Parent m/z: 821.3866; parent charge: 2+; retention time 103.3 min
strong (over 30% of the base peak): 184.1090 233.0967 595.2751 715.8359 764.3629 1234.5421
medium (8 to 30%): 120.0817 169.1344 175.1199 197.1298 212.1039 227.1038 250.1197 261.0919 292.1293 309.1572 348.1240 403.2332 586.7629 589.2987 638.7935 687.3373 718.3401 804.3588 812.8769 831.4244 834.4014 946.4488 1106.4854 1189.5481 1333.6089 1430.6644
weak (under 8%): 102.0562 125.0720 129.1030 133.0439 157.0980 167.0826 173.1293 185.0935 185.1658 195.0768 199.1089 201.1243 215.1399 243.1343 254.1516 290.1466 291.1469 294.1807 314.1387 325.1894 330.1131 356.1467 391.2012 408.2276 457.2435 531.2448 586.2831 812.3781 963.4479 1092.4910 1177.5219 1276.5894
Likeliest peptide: NPPVGAC(cam)DLQ(deam)GELDR, very high
Modified residues: carbamidomethylation on C7 and deamidation on Q10; Matched intensity: 62%; Bond coverage: 13 of 14; Protein: Nucleoside diphosphate-linked moiety X motif 6 (NUDT6, P53370); Protein positions: 38-52; Organism: Homo sapiens; Measured neutral mass: 1640.759 Da; Order not fixed by the main ion series: G11-E12
Fragment ions: imm E (102.0562), int VG-CO (129.1030), imm C(cam) (133.0439), int VG (157.0980), int PV-CO (169.1344), y1 (175.1199), a2 (184.1090), b2-NH3 (195.0768), int PV (197.1298), b2 (212.1039), int LQ(deam)-CO (215.1399), int LQ(deam) (243.1343), int PVG (254.1516), y2 (290.1466), b3-H2O (291.1469), b3-NH3 (292.1293), int PPV (294.1807), b3 (309.1572), int PVGA (325.1894), b4-NH3 (391.2012), y3 (403.2332), b4 (408.2276), y5 (589.2987), y13 2+ (715.8359), y6 (718.3401), y14 2+ (764.3629), prec-H2O 2+ (812.3781), prec-NH3 2+ (812.8769), y7 (831.4244), y8 (946.4488), b11-H2O (1092.4910), y9 (1106.4854), y10 (1177.5219), y11 (1234.5421), y12 (1333.6089), y13 (1430.6644)

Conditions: Sample species: Homo sapiens. The sample: method: Q Exactive, LC-MS/MS. The digest was prepared with trypsin. The method of fragmentation was HCD.